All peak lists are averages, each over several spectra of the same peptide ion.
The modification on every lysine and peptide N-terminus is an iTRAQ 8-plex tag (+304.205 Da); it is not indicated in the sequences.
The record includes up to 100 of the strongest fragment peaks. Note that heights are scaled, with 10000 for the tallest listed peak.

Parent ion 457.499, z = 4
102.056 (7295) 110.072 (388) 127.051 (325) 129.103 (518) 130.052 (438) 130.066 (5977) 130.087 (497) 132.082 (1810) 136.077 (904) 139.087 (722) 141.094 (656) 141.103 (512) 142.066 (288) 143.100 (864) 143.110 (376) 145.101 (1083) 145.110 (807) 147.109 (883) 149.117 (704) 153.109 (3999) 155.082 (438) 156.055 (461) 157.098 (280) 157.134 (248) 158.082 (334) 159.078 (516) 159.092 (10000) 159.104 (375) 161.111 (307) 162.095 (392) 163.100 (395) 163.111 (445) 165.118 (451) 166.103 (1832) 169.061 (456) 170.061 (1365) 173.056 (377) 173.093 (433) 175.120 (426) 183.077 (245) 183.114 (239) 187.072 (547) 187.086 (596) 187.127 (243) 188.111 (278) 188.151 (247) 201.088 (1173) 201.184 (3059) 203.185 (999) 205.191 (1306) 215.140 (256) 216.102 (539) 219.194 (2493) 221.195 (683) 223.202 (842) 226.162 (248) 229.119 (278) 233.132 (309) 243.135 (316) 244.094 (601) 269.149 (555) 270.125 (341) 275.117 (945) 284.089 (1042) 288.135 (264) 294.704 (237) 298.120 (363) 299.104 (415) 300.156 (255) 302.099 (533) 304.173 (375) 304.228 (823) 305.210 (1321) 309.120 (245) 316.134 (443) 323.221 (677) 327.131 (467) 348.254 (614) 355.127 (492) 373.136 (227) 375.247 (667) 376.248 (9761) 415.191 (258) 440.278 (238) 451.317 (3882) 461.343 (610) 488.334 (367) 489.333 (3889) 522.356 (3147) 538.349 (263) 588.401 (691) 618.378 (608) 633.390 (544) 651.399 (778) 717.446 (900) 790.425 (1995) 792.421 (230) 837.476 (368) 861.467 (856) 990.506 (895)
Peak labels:
y1: 451.317
y1^2: 226.162
y2: 522.356
y3: 651.399
y4: 837.476
b1: 376.248
b2: 489.333
b3: 618.378
b5: 790.425
b6: 861.467
b7: 990.506
y3-H2O: 633.390
a1: 348.254
a2: 461.343
GDA internal: 244.094
EGD-H2O internal: 284.089
LEG internal: 300.156
EGD internal: 302.099
EGDA internal: 373.136
immonium E: 102.056
immonium W: 159.092
intact tag: 305.210
Sequences that fit:
1. ALEGDAEWEAK (confident, 99%)
PTMs: only the fixed ones | Chemical formula: C67[13C]14H127N19[15N]2O26 | Monoisotopic mass: 1825.9672 Da | Share of listed intensity explained: 47% | Bonds covered: 9 of 10

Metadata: The sample analysed here came from Escherichia coli. Ions fragmented via HCD.